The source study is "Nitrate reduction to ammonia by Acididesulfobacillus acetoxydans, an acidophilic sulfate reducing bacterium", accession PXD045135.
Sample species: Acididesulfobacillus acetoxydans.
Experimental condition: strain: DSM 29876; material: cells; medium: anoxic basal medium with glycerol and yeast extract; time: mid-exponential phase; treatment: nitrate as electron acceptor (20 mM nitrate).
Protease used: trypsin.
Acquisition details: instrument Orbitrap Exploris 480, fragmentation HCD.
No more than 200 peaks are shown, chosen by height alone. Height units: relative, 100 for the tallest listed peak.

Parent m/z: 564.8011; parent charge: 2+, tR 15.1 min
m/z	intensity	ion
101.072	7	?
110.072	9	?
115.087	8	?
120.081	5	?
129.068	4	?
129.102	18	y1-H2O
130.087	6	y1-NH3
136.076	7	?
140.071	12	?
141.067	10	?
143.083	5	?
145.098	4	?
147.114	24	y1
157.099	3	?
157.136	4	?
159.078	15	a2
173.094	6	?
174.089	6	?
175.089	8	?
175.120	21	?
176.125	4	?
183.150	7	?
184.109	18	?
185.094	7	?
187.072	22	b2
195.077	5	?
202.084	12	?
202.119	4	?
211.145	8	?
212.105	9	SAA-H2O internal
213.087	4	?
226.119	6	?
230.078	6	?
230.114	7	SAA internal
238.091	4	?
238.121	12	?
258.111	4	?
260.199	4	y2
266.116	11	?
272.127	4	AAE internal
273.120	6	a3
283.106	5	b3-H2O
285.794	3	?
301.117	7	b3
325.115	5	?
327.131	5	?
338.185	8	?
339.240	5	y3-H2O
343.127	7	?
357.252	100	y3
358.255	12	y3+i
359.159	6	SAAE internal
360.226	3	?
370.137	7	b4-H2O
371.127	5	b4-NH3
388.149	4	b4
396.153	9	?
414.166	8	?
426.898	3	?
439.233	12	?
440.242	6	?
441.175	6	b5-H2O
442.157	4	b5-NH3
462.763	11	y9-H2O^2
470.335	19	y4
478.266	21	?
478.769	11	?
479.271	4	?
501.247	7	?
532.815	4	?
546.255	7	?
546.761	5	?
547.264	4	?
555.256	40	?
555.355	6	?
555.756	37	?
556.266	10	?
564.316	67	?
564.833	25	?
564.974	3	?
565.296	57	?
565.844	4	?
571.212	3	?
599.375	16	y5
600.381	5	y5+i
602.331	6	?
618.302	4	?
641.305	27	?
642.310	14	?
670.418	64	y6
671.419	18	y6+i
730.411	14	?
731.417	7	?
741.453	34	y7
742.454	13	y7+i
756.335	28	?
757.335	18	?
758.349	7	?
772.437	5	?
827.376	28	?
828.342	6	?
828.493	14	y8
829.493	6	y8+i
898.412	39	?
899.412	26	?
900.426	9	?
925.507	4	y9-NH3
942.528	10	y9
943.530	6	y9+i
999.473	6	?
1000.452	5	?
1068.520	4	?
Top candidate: ADNSAAEIPLK [99%]
Chemical formula: C48H81N13O18
Calculated mass: 1127.5823 Da
Precursor error: +4.8 ppm
Explained intensity: 36%
Protein: GTP cyclohydrolase 1 type 2 homolog (DEACI_4038, A0A8S0Y4T4)
Protein's organism: Acididesulfobacillus acetoxydans
Precursor neutral mass: 1127.588 Da